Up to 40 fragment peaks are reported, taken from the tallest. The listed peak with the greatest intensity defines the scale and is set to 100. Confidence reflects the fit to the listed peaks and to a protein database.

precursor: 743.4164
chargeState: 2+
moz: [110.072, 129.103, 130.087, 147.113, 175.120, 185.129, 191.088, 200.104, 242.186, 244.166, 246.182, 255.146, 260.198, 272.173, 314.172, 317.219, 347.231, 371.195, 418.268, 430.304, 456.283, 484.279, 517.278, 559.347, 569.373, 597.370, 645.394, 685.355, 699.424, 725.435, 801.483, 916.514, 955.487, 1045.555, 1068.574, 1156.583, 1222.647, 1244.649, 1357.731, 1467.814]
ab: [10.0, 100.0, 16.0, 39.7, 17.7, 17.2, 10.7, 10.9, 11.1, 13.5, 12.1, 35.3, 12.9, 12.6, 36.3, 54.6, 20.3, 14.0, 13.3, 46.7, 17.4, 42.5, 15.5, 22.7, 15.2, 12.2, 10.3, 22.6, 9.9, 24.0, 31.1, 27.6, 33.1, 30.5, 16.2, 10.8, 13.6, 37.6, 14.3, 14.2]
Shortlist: {"KLAQEN(deam)GVNLATVK": "99%"}
Modifications: deamidation on N6; Bond coverage: 11 of 13; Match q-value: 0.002; Organism: Streptomyces rimosus; Order not shown by the fragments: A3-Q4, G7-V8
Interpreted peaks:
| m/z | ion |
|---|---|
| 147.113 | y1+ |
| 246.182 | y2+ |
| 347.231 | y3+ |
| 418.268 | y4+ |
| 645.394 | y6+ |
| 801.483 | y8+ |
| 916.514 | y9+ |
| 1045.555 | y10+ |
| 1244.649 | y12+ |
| 1357.731 | y13+ |
| 242.186 | b2+ |
| 685.355 | b6+ |
| 955.487 | b9+ |
| 1068.574 | b10+ |
| 129.103 | y1-H2O+ |
| 130.087 | y1-NH3+ |
| 1156.583 | y11-NH3+ |
| 1222.647 | b12-H2O+ |

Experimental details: Origin (species): Streptomyces rimosus subsp. rimosus. Conditions of this sample: material: cells. The proteins underwent trypsin digestion. The instrument in this experiment was Q Exactive HF. Multiply charged fragments may be listed at their singly charged m/z, since the data were charge-deconvoluted.